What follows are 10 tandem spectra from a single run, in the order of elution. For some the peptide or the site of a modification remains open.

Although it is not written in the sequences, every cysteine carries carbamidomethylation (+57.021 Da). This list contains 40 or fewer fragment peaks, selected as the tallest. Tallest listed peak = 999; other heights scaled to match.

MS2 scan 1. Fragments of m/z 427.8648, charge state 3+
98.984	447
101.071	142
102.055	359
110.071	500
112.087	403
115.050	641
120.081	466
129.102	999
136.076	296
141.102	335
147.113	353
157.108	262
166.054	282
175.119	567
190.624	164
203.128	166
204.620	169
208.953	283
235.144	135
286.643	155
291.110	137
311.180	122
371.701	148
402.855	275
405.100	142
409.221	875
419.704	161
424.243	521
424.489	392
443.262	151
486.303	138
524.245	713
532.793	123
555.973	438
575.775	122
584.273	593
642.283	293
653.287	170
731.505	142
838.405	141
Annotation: 175.119 is y1 +R, 409.221 is y3 +SF, 524.245 is y4 +D, 653.287 is y5 +E, 157.108 is y1-H2O, 102.055 is immonium E, 112.087 is immonium R-NH3, 120.081 is immonium F
Leading candidate: RK[GG]DDEDSFR - fair

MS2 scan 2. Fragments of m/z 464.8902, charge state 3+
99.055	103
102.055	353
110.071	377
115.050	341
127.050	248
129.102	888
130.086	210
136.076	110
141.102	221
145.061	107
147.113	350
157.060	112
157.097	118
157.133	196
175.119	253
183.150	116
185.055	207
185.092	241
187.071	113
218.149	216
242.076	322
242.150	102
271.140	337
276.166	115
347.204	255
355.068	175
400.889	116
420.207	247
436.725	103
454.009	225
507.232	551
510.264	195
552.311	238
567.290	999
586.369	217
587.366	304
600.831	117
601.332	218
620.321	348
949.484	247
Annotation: 175.119 is y1 +R, 276.166 is y2 +T, 347.204 is y3 +A, 507.232 is y4 +C, 620.321 is y5 +L, 949.484 is y7 +SK[GG], 567.290 is y9²⁺ +PS, 145.061 is b2 +GS, 127.050 is b2-H2O, 242.076 is b3-H2O
Leading candidate: GSDPSSK[GG]LCATR - firm
Modifications: a diglycine remnant of ubiquitin on K7
Share of listed intensity explained: 33%

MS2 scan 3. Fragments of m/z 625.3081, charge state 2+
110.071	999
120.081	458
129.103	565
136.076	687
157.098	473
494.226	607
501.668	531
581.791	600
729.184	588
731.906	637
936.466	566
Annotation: 494.226 is y4, 936.466 is y7 +SLK[GG], 581.791 is y9²⁺ +PE, 129.103 is y1-H2O, 157.098 is a2
Leading candidate: SPESLK[GG]SMEK - fair

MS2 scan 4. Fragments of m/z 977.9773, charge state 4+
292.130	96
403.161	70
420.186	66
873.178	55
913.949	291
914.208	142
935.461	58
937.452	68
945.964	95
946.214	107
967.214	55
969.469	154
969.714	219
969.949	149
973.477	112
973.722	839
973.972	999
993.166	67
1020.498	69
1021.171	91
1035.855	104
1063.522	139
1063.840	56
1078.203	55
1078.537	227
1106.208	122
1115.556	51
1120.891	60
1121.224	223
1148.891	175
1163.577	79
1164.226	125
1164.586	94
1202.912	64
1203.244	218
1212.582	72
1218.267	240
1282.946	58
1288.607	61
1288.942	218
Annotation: -
Leading candidate: none found

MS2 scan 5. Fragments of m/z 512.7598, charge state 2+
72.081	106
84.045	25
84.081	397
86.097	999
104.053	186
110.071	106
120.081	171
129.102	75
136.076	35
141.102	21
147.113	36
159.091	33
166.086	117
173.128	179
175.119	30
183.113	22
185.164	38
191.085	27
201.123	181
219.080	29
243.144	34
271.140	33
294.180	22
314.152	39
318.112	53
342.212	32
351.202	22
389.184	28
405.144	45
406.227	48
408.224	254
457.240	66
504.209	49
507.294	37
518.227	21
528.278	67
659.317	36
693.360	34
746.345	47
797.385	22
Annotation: 147.113 is y1 +K, 408.224 is y3 +FN, 507.294 is y4 +V, 405.144 is b3 +[Acetyl]-M[Oxidation]NT, 518.227 is b4 +I, 129.102 is y1-H2O, 243.144 is y2-H2O, 72.081 is immonium V, 84.081 is immonium K-NH3, 86.097 is immonium L/I, 104.053 is immonium M, 120.081 is immonium F
Leading candidate: [Acetyl]-M[Oxidation]NTIVFNK - tentative

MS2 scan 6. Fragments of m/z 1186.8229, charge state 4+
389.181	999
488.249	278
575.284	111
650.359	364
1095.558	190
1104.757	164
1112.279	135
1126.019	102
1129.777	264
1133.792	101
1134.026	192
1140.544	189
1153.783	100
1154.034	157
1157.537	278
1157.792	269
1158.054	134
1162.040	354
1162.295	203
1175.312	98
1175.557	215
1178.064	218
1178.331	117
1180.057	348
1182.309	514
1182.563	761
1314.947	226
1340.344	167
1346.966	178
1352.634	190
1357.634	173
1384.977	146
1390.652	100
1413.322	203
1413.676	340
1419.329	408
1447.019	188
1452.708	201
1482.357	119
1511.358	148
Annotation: -
Leading candidate: unassigned

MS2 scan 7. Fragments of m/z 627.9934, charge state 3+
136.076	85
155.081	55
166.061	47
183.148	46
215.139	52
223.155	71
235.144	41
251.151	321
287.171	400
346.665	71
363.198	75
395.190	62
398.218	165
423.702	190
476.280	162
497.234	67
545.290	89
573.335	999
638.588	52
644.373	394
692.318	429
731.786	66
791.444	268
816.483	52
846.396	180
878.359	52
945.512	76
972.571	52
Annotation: -
Leading candidate: unassigned

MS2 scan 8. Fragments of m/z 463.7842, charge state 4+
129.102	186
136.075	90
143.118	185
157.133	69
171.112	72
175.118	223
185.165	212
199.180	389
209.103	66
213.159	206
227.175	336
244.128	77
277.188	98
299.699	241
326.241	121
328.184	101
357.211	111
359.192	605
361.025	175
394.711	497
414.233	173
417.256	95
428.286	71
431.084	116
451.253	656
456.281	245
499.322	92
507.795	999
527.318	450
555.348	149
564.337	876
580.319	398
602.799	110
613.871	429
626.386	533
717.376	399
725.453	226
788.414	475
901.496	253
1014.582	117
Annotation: -
Leading candidate: unassigned

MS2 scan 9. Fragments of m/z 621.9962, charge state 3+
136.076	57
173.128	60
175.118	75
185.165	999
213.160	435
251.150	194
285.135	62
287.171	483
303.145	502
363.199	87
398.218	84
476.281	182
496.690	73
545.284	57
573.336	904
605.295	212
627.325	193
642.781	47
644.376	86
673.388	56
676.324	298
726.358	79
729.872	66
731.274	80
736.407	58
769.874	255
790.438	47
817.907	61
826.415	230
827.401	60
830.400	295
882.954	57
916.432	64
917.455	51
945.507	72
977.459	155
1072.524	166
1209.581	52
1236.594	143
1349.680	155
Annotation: -
Leading candidate: unidentified

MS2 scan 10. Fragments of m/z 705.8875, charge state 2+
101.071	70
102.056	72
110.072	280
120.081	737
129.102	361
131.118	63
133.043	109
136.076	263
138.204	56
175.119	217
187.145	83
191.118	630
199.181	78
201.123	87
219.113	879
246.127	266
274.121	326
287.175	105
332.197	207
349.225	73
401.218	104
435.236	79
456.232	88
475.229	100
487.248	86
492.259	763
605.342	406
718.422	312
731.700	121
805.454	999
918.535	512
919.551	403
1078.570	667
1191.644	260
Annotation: -
Leading candidate: unidentified

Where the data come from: The sample was obtained from Mus musculus. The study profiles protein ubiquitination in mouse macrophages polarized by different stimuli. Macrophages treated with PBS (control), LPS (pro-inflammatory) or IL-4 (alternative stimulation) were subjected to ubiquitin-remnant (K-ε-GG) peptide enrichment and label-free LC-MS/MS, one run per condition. Experimental condition: material: macrophages; treatment: interleukin-4; extract: K-ε-GG ubiquitin remnant peptide enrichment. Digestion protease: trypsin. For these measurements the instrument was Q Exactive and fragmentation was done by HCD.